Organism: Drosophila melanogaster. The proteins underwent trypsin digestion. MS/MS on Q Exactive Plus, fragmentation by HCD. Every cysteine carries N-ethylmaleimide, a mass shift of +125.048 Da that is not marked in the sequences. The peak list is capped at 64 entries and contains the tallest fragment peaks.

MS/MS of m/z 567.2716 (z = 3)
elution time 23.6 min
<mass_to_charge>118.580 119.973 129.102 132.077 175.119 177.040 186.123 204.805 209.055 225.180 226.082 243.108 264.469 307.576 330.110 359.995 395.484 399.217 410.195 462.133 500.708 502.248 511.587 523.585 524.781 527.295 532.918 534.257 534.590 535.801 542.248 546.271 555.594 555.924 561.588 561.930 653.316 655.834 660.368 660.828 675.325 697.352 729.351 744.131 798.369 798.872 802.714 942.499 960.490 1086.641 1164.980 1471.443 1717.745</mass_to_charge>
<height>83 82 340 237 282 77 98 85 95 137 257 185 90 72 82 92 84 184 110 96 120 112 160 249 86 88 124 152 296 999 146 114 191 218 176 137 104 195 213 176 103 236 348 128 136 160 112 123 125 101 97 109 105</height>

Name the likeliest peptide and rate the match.
NQM[+15.9949]VNHYHEIKDR 99%

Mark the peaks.
729.351 y11^2
175.119 y1
226.082 b2-NH3
697.352 y11-CH4SO^2
660.368 y5
655.834 y10^2
243.108 b2
399.217 y6^2
960.490 y7

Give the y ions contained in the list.
y1, y5, y6, y7, y10 and y11.